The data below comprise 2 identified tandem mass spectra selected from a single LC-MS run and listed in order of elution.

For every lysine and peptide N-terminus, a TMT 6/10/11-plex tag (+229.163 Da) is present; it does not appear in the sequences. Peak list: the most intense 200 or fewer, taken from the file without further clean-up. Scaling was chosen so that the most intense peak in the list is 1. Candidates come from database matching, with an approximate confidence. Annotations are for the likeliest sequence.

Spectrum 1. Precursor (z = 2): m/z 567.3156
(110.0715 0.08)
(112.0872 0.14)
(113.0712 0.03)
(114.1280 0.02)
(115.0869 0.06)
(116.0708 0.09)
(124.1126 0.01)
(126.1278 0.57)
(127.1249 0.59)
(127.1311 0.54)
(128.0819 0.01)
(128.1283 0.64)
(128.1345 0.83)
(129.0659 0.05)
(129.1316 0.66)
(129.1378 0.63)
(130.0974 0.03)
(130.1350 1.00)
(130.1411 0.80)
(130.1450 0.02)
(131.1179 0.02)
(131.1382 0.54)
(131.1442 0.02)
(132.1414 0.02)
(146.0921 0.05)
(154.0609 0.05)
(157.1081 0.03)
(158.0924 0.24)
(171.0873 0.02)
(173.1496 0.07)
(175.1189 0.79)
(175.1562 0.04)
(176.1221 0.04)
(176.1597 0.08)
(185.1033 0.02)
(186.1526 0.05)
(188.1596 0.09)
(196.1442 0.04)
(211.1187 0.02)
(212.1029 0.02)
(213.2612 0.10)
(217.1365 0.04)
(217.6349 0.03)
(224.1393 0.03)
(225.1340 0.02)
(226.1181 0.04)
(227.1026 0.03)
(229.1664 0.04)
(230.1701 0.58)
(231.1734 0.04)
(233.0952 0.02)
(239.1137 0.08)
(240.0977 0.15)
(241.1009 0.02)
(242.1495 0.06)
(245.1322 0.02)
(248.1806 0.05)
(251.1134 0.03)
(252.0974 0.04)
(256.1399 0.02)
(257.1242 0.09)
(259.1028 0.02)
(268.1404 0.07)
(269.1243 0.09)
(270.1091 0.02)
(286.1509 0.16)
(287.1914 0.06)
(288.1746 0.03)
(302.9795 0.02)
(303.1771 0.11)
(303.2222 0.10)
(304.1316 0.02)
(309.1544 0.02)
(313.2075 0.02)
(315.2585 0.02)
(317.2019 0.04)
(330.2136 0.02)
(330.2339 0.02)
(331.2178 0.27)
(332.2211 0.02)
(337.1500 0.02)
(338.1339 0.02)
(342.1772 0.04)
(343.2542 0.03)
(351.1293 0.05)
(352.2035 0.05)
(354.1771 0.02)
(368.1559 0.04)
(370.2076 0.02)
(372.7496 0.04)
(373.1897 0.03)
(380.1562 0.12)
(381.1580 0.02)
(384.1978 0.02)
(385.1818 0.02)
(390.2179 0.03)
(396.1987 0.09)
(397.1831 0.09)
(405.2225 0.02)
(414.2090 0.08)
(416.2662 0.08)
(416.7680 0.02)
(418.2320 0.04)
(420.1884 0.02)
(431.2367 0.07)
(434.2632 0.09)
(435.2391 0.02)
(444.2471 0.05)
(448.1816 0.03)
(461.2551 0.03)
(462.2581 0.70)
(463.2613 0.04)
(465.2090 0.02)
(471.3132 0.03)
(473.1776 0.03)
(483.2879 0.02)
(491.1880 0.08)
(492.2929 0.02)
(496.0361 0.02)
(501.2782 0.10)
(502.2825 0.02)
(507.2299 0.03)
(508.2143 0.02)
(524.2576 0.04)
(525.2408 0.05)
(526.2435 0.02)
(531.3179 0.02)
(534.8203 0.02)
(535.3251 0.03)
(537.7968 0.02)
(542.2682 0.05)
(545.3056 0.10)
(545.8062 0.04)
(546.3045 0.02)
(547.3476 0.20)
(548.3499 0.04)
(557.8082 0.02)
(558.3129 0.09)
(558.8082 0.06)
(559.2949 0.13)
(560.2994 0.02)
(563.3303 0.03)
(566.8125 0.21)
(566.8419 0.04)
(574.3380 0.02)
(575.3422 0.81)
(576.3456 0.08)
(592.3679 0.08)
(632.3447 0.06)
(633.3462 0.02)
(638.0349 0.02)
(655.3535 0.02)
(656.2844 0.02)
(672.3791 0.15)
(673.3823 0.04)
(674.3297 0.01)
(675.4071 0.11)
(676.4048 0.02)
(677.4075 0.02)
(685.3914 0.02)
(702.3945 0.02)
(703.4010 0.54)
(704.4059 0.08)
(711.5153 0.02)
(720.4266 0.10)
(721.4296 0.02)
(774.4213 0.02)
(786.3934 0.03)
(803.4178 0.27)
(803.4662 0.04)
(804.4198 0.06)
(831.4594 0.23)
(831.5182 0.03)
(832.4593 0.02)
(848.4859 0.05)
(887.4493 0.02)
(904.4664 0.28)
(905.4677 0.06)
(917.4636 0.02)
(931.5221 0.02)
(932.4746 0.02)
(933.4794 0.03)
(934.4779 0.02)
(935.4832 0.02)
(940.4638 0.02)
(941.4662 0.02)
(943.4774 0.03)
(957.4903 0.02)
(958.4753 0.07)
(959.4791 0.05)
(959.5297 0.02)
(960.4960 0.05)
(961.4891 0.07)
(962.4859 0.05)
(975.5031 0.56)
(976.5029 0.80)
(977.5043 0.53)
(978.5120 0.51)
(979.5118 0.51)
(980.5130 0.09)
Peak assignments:
m/z 112.0872: R-17 immonium
m/z 126.1278: reporter ion
m/z 127.1249: reporter ion
m/z 127.1311: reporter ion
m/z 128.1283: reporter ion
m/z 128.1345: reporter ion
m/z 129.1316: reporter ion
m/z 129.1378: reporter ion
m/z 130.1350: reporter ion
m/z 130.1411: reporter ion
m/z 130.1450: reporter ion
m/z 131.1382: reporter ion
m/z 131.1442: reporter ion
m/z 132.1414: reporter ion M+1
m/z 157.1081: y1-18
m/z 158.0924: y1-17
m/z 175.1189: y1
m/z 176.1221: y1 M+1
m/z 217.1365: internal MI-28
m/z 230.1701: intact tag
m/z 231.1734: intact tag M+1
m/z 242.1495: internal IQ
m/z 245.1322: internal MI
m/z 257.1242: internal QQ
m/z 286.1509: y2-17
m/z 303.1771: y2
m/z 303.2222: a1
m/z 331.2178: b1
m/z 332.2211: b1 M+1
m/z 370.2076: internal IQQ
m/z 373.1897: internal MIQ
m/z 385.1818: internal QQQ
m/z 414.2090: y3-17
m/z 431.2367: y3
m/z 434.2632: a2
m/z 444.2471: b2-18
m/z 462.2581: b2
m/z 463.2613: b2 M+1
m/z 542.2682: y4-17
m/z 547.3476: a3
m/z 548.3499: a3 M+1
m/z 558.3129: parent-18^2
m/z 558.8082: parent-18^2 M+1
m/z 559.2949: y4
m/z 560.2994: y4 M+1
m/z 575.3422: b3
m/z 576.3456: b3 M+1
m/z 655.3535: y5-17
m/z 672.3791: y5
m/z 673.3823: y5 M+1
m/z 675.4071: a4
m/z 676.4048: a4 M+1
m/z 685.3914: b4-18
m/z 703.4010: b4
m/z 704.4059: b4 M+1
m/z 786.3934: y6-17
m/z 803.4178: y6
m/z 803.4662: a5
m/z 804.4198: y6 M+1
m/z 831.4594: b5
m/z 832.4593: b5 M+1
Leading candidate: TMIQQQR
Reliability: firm, 99%
Modifications: only the fixed ones
Mass error: -5.2 ppm
Bonds covered: 6 of 6
Protein: 3-oxoacyl-[acyl-carrier-protein] reductase (CBR4, F6XFP1)
Precursor neutral mass: 1132.617 Da
Stretches of unproven order: none

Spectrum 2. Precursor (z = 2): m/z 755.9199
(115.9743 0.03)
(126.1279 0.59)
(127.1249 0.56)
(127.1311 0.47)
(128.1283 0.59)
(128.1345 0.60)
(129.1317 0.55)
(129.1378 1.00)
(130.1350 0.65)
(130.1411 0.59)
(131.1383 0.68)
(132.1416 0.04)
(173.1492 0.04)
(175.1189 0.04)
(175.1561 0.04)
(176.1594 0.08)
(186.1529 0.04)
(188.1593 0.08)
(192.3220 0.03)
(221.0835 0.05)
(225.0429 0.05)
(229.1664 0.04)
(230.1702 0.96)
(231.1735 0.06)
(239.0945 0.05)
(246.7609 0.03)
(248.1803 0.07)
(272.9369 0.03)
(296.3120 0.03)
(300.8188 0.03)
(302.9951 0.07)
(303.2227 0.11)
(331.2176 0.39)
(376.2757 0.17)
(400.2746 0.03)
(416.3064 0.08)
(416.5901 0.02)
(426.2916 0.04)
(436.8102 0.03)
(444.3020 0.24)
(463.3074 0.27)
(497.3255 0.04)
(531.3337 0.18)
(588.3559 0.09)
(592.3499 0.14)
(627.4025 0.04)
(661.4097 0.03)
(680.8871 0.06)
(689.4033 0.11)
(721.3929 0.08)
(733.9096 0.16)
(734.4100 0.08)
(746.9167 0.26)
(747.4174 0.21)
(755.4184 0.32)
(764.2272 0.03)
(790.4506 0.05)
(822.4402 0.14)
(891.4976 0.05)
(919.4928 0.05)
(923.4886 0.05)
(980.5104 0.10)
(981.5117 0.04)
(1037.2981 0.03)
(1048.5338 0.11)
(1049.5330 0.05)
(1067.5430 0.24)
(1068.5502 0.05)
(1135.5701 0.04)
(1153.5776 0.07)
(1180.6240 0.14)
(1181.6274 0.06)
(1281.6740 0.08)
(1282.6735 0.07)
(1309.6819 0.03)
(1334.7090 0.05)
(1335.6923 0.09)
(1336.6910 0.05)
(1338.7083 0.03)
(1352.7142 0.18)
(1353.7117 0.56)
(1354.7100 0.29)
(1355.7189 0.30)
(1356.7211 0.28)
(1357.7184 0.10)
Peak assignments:
m/z 126.1279: reporter ion
m/z 127.1249: reporter ion
m/z 127.1311: reporter ion
m/z 128.1283: reporter ion
m/z 128.1345: reporter ion
m/z 129.1317: reporter ion
m/z 129.1378: reporter ion
m/z 130.1350: reporter ion
m/z 130.1411: reporter ion
m/z 131.1383: reporter ion
m/z 132.1416: reporter ion M+1
m/z 230.1702: intact tag
m/z 231.1735: intact tag M+1
m/z 303.2227: a1
m/z 331.2176: b1
m/z 376.2757: y1
m/z 416.3064: a2
m/z 426.2916: b2-18
m/z 444.3020: b2
m/z 463.3074: y2
m/z 531.3337: b3
m/z 588.3559: b4
m/z 592.3499: y3
m/z 661.4097: a5
m/z 689.4033: b5
m/z 721.3929: y4
m/z 746.9167: parent-18^2
m/z 747.4174: parent-18^2 M+1
m/z 790.4506: b6
m/z 822.4402: y5
m/z 891.4976: a7
m/z 919.4928: b7
m/z 923.4886: y6
m/z 980.5104: y7
m/z 981.5117: y7 M+1
m/z 1048.5338: b8
m/z 1049.5330: b8 M+1
m/z 1067.5430: y8
m/z 1068.5502: y8 M+1
m/z 1135.5701: b9
m/z 1180.6240: y9
m/z 1181.6274: y9 M+1
Leading candidate: TLSGTTEESK
Reliability: firm, 99%
Modifications: only the fixed ones
Mass error: -2.6 ppm
Bonds covered: 9 of 9
Protein: Collagen alpha-3(VI) chain (COL6A3, F6QAT0)
Precursor neutral mass: 1509.825 Da
Stretches of unproven order: none

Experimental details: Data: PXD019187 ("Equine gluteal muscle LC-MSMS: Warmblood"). Taxon: Equus caballus. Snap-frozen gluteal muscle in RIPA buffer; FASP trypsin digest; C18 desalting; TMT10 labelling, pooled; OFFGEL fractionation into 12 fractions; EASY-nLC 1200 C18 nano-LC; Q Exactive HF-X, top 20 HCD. The sample: strain: Warmblood; material: gluteus medius muscle; mixed groups: myofibrillar myopathy and control horses in one TMT10 set; extract: RIPA buffer protein extract, tryptic peptides. The proteins had been digested by trypsin.